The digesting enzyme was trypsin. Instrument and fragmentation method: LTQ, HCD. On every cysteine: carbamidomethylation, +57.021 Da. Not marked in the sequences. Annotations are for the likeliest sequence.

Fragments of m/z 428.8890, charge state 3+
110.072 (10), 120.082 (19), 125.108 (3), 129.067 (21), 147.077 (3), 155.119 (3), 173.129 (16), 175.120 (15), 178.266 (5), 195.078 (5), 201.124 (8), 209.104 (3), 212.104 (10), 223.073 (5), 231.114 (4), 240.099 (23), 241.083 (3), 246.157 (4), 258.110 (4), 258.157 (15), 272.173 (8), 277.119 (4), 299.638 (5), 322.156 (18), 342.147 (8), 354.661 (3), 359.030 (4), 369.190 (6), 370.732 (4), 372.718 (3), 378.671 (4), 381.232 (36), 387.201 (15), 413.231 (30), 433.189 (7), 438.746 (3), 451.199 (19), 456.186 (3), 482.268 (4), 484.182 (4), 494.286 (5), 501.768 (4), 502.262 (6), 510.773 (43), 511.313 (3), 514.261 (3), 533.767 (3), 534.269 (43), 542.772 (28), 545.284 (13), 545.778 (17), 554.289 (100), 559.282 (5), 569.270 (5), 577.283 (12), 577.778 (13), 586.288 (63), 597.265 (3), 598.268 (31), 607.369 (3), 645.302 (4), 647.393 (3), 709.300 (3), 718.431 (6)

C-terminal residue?
Arginine (R).

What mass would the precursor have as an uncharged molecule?
1283.645 Da. Working: subtract the proton mass 1.00728 from the m/z, then multiply by 3.

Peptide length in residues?
Number of residues: 11.

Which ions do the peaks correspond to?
[(110.072, "H immonium"), (173.129, "a(2)"), (175.120, "y(1)"), (201.124, "b(2)"), (272.173, "y(2)"), (381.232, "y(6)-64(2+)"), (413.231, "y(6)(2+)"), (510.773, "y(9)-64(2+)"), (511.313, "y(4)-64"), (514.261, "y(8)(2+)"), (533.767, "y(9)-18(2+)"), (542.772, "y(9)(2+)"), (554.289, "y(10)-64(2+)"), (569.270, "a(6)"), (577.283, "y(10)-18(2+)"), (577.778, "y(10)-17(2+)"), (586.288, "y(10)(2+)"), (597.265, "b(6)")]

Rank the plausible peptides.
LSGSDHIM[+15.9949]RPR - confident, 99%

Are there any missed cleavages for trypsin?
The peptide contains none.

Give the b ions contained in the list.
b2 and b6.